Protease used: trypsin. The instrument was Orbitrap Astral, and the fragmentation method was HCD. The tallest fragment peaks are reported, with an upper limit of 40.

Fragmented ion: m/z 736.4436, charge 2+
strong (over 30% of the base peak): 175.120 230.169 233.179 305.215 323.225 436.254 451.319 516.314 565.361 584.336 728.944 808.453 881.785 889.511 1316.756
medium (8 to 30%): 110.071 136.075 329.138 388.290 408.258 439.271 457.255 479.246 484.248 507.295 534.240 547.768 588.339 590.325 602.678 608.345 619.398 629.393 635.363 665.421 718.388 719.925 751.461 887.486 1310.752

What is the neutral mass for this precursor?
1470.873 Da; that is (m/z − 1.00728) times 2.

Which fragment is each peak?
{"tag ion": 305.215, "a1": 408.258, "b1": 436.254, "y1": 451.319, "b2": 507.295, "y3": 565.361, "b3-H2O": 590.325, "y5": 751.461, "b5": 808.453, "b6-H2O": 889.511}

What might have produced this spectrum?
(tmtpro)-MATLSVGGK(tmtpro)
Confidence in the match: 99%